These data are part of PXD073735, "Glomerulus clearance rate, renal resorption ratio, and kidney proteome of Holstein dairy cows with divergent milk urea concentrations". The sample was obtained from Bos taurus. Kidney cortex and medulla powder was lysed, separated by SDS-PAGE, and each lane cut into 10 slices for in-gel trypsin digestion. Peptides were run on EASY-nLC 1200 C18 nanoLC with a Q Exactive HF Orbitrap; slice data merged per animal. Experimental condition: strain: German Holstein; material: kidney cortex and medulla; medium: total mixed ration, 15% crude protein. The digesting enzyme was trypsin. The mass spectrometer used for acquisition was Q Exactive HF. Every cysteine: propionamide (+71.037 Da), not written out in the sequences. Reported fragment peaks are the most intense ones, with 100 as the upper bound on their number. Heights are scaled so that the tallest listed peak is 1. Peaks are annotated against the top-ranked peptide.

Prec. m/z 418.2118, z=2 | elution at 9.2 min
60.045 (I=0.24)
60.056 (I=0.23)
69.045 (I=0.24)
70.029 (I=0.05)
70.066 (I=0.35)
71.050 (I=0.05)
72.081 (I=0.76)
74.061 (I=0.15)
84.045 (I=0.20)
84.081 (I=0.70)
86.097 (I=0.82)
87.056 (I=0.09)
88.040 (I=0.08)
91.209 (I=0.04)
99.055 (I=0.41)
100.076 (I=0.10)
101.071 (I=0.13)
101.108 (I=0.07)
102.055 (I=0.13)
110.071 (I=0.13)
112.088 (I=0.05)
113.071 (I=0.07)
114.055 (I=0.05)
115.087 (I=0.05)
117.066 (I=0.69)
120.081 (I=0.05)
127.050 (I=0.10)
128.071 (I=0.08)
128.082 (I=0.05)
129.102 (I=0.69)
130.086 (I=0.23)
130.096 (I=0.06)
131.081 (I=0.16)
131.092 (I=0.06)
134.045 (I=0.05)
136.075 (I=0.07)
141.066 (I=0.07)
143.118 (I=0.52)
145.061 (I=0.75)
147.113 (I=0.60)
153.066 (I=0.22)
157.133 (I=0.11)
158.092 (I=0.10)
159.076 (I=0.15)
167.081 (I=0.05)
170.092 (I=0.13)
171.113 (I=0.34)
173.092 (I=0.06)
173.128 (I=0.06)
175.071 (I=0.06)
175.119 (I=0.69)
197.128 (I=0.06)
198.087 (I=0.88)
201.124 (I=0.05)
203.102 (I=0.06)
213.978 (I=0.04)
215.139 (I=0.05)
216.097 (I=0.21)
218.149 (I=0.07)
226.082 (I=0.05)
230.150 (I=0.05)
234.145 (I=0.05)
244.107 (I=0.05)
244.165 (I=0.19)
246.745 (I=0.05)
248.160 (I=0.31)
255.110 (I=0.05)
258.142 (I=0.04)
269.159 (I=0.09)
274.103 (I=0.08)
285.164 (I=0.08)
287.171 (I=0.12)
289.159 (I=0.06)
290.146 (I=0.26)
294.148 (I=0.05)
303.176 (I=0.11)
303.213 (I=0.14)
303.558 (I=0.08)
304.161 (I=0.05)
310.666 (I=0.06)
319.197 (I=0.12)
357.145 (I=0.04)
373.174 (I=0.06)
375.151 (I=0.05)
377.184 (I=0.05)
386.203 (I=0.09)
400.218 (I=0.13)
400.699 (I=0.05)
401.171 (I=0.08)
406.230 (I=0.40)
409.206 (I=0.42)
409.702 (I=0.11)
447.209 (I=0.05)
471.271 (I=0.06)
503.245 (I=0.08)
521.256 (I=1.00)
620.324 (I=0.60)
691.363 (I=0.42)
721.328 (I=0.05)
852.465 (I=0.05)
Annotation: 147.113 is y1 +K, 248.160 is y2 +T, 319.197 is y3 +A, 406.230 is y4 +S, 521.256 is y5 +D, 620.324 is y6 +V, 310.666 is y6(2+), 691.363 is y7 +A, 145.061 is b2 +GS, 216.097 is b3 +A, 129.102 is y1-H2O, 130.086 is y1-NH3, 230.150 is y2-H2O, 503.245 is y5-H2O, 127.050 is b2-H2O, 198.087 is b3-H2O, 117.066 is a2, 409.206 is precursor-H2O(2+), 409.702 is precursor-NH3(2+), 131.081 is int. SA-CO, 141.066 is int. SA-H2O, 143.118 is int. AV-CO, 159.076 is int. SA, 171.113 is int. AV, 173.092 is int. AT, 258.142 is int. SAV, 274.103 is int. DSA, 373.174 is int. SAVD, 375.151 is int. DSAT, 60.045 is immonium S, 72.081 is immonium V, 74.061 is immonium T, 84.081 is immonium K-NH3, 88.040 is immonium D, 101.108 is immonium K
Sequence: GSAVDSATK (almost certain, 99%)
Modifications: none
Molecular formula: C33H58N10O15
Calculated monoisotopic mass: 834.4083 Da
Mass error: +0.9 ppm
Share of listed intensity explained: 60%
Bond coverage: 7 of 8
From protein: Ankyrin 2 (ANK2, A0AAA9T728)
Observed mass: 834.409 Da